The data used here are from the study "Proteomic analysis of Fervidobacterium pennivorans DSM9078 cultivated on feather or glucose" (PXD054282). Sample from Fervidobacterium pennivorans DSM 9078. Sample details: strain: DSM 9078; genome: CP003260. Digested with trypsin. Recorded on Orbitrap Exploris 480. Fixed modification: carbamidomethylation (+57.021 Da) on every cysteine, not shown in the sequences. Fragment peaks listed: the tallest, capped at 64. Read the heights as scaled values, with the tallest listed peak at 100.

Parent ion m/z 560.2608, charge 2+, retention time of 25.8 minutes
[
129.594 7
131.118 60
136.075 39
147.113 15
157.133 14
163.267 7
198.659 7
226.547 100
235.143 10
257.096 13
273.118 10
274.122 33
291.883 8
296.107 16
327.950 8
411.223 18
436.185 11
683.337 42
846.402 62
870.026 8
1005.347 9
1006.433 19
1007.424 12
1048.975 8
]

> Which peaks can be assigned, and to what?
{"y1": 147.113, "y3": 411.223, "y6": 683.337, "y7": 846.402, "y8": 1006.433, "b2": 274.122, "int. SGQ": 273.118, "int. YSGQ": 436.185, "imm Y": 136.075}

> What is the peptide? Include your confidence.
LCYSGQYTK
Probability correct: 0.99
Other contenders: n/a

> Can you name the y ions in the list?
y1, y3, y6, y7 and y8.

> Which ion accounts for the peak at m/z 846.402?
The ion observed at m/z 846.402 is y7. It represents the last 7 residues (YSGQYTK), charge 1+.

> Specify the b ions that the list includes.
b2.